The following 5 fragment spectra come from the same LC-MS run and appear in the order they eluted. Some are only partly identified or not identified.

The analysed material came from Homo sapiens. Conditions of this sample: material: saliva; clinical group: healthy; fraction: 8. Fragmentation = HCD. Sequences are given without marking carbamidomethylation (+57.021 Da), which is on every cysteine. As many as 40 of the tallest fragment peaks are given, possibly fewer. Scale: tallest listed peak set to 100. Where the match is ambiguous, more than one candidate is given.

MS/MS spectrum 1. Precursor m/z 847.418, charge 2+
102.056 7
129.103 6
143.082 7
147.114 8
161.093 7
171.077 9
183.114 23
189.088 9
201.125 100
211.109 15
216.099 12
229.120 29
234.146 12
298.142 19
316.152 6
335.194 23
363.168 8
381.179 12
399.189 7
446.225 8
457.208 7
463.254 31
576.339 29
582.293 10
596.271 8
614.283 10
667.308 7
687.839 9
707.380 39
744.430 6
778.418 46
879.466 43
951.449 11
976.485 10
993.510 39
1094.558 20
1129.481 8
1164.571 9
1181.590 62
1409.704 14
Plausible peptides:
  [Acetyl]-NKEVSTNTAMIQTSK (tentative)
  NK[Acetyl]EVSTNTAMIQTSK (speculative)
Source protein: Keratin, type I cytoskeletal 13 (KRT13, P13646) | Organism: Homo sapiens
Fragment ions (best match): 102.056 [imm E]; 129.103 [y1-H2O]; 147.114 [y1]; 161.093 [internal ST-CO]; 171.077 [internal ST-H2O]; 189.088 [internal ST]; 201.125 [internal EV-CO]; 211.109 [internal EV-H2O]; 216.099 [internal TN]; 229.120 [internal EV]; 234.146 [y2]; 298.142 [internal EVS-H2O]; 316.152 [internal EVS]; 335.194 [y3]; 446.225 [y4-NH3]; 463.254 [y4]; 576.339 [y5]; 582.293 [b5-H2O]; 707.380 [y6]; 778.418 [y7]; 879.466 [y8]; 976.485 [y9-NH3]; 993.510 [y9]; 1094.558 [y10]; 1164.571 [y11-NH3]; 1181.590 [y11]; 1409.704 [y13]

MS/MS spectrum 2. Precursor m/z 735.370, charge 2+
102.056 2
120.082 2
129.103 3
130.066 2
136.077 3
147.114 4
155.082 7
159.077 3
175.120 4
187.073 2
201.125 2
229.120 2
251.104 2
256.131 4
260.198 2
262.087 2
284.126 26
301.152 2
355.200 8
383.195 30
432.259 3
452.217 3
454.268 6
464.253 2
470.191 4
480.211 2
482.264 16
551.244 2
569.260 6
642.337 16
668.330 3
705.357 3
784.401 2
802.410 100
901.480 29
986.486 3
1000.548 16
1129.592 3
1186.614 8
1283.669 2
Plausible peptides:
  DAPGEVVPSGESGLR (firm)
PTMs: none | Elemental formula: C61H100N18O24 | Monoisotopic mass: 1468.7158 Da | Intensity explained: 86% | Source protein: Transmembrane protein 40 (TMEM40, Q8WWA1) | Organism: Homo sapiens
Fragment ions: 102.056 [imm E]; 155.082 [internal PG]; 159.077 [a2]; 175.120 [y1]; 187.073 [b2]; 201.125 [internal EV-CO]; 229.120 [internal EV]; 256.131 [a3]; 284.126 [b3]; 383.195 [internal PGEV]; 432.259 [y4]; 470.191 [b5]; 482.264 [internal PGEVV]; 551.244 [b6-H2O]; 569.260 [b6]; 642.337 [y13++]; 668.330 [b7]; 705.357 [y7]; 784.401 [y8-H2O]; 802.410 [y8]; 901.480 [y9]; 1000.548 [y10]; 1129.592 [y11]; 1186.614 [y12]; 1283.669 [y13]

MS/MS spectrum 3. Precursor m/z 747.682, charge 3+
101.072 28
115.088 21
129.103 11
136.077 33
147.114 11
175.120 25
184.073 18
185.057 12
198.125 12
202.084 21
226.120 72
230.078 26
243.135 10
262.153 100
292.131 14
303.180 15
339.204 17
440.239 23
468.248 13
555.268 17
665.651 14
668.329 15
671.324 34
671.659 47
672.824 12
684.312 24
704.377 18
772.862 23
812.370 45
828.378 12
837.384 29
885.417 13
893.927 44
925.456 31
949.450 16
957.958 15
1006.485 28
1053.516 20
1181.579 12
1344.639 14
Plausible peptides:
  NDPQLEAEYQQLQEDHQR (firm)
PTMs: none | Elemental formula: C93H141N29O36 | Monoisotopic mass: 2240.0094 Da | Intensity explained: 79% | Source protein: Periplakin (PPL, O60437) | Organism: Homo sapiens
Fragment ions: 101.072 [imm Q]; 136.077 [imm Y]; 175.120 [y1]; 198.125 [internal PQ-CO]; 202.084 [a2]; 226.120 [internal PQ]; 230.078 [b2]; 243.135 [internal LE]; 292.131 [internal YQ]; 303.180 [y2]; 339.204 [internal PQL]; 440.239 [y3]; 468.248 [internal PQLE]; 555.268 [y4]; 668.329 [internal PQLEAE]; 671.324 [y16+++]; 671.659 [y16+++ iso1]; 672.824 [y10++]; 684.312 [y5]; 772.862 [y12++]; 812.370 [y6]; 828.378 [y13-H2O++]; 837.384 [y13++]; 885.417 [y14-NH3++]; 893.927 [y14++]; 925.456 [y7]; 949.450 [y15-NH3++]; 957.958 [y15++]; 1006.485 [y16++]; 1053.516 [y8]; 1181.579 [y9]; 1344.639 [y10]

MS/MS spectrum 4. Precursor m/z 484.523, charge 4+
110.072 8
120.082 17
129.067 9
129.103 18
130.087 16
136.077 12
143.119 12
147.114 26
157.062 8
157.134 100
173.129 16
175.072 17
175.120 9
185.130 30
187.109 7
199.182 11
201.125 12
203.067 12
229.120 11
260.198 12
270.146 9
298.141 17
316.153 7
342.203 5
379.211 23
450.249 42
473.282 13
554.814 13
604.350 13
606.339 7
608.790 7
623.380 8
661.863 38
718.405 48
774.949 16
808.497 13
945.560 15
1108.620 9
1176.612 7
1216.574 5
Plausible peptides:
  ALN[Deamidated]SIIDVYHKYSLIKG (firm)
PTMs: deamidation on N3 | Elemental formula: C90H143N21O26 | Monoisotopic mass: 1934.0513 Da | Intensity explained: 64% | Source protein: Protein S100-A8 (S100A8, P05109) | Organism: Homo sapiens
Fragment ions: 110.072 [imm H]; 136.077 [imm Y]; 157.134 [a2]; 173.129 [internal SI-CO]; 175.072 [internal N[Deamidated]S-CO]; 185.130 [b2]; 187.109 [y2-NH3]; 201.125 [internal SI]; 203.067 [internal N[Deamidated]S]; 229.120 [internal LN[Deamidated]]; 298.141 [internal LN[Deamidated]S-H2O]; 316.153 [internal LN[Deamidated]S]; 342.203 [internal IID]; 473.282 [y8++]; 554.814 [y9++]; 604.350 [y10++]; 661.863 [y11++]; 718.405 [y12++]; 774.949 [y13++]; 808.497 [y7]; 945.560 [y8]; 1108.620 [y9]

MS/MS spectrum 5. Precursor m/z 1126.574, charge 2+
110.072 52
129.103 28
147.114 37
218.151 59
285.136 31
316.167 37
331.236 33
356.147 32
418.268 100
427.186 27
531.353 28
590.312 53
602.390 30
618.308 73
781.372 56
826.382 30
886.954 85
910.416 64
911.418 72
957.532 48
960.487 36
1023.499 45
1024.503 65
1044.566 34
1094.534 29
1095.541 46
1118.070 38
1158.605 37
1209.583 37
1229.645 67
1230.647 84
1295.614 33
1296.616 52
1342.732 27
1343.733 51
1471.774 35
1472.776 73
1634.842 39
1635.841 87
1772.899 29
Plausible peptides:
  FSVFHYEIANSPEEAISLAK (firm)
PTMs: none | Elemental formula: C104H154N24O32 | Monoisotopic mass: 2251.1161 Da | Intensity explained: 67% | Source protein: 14-3-3 protein sigma (SFN, P31947) | Organism: Homo sapiens
Fragment ions: 110.072 [imm H]; 129.103 [y1-H2O]; 147.114 [y1]; 218.151 [y2]; 285.136 [internal FH]; 316.167 [b3-H2O]; 331.236 [y3]; 356.147 [internal PEE]; 418.268 [y4]; 427.186 [internal PEEA]; 531.353 [y5]; 590.312 [a5]; 602.390 [y6]; 618.308 [b5]; 781.372 [b6]; 910.416 [b7]; 911.418 [b7 iso1]; 957.532 [y9]; 1023.499 [b8]; 1044.566 [y10]; 1094.534 [b9]; 1158.605 [y11]; 1229.645 [y12]; 1230.647 [y12 iso1]; 1295.614 [b11]; 1342.732 [y13]; 1471.774 [y14]; 1634.842 [y15]